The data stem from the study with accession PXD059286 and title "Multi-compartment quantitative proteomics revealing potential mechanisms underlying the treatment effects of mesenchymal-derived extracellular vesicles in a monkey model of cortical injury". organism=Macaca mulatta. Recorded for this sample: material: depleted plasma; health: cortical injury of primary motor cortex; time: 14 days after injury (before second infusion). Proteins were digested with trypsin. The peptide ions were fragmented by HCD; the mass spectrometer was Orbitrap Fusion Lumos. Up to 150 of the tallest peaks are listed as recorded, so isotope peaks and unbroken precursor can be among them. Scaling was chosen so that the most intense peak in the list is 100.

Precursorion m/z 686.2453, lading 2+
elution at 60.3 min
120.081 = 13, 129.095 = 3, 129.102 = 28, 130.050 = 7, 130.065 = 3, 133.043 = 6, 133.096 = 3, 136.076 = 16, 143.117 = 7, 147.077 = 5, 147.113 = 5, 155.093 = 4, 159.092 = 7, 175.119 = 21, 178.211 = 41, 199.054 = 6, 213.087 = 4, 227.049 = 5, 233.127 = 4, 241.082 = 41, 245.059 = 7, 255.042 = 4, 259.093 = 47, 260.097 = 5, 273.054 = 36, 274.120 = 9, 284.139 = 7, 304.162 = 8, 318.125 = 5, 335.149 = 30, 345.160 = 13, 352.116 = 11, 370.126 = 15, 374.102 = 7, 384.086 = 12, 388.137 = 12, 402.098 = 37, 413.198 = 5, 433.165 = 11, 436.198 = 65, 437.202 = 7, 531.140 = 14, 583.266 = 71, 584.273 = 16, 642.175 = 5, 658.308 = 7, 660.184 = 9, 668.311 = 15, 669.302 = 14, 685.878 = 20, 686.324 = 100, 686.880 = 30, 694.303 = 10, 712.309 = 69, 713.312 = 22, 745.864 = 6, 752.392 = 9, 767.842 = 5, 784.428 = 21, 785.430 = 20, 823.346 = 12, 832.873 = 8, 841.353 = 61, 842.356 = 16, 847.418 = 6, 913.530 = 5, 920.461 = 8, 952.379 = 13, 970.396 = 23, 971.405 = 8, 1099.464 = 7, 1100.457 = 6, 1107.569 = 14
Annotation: y1 +R at 175.119; y2 +C[Carbamidomethyl] at 335.149; y3 +T at 436.198; y4 +F at 583.266; y5 +E at 712.309; y6 +E at 841.353; y7 +E at 970.396; b2 +C[Pyro-carbamidomethyl]E at 273.054; b3 +E at 402.098; b4 +E at 531.140; b5 +E at 660.184; y2-NH3 at 318.125; y5-H2O at 694.303; y6-H2O at 823.346; y7-H2O at 952.379; b2-H2O at 255.042; b3-H2O at 384.086; b5-H2O at 642.175; a2 at 245.059; a3 at 374.102; int(EE-H2O) at 241.082; int(EE) at 259.093; int(EEE-H2O) at 370.126; int(EEE) at 388.137; imm. F at 120.081; imm. C(cam) at 133.043; int(EE) iso1 at 260.097; y3 iso1 at 437.202; y4 iso1 at 584.273; y5 iso1 at 713.312; y6 iso1 at 842.356; y7 iso1 at 971.405
Match: C[Pyro-carbamidomethyl]EEEEEFTC[Carbamidomethyl]R
Match probability: 75%
Observed mass: 1370.476 Da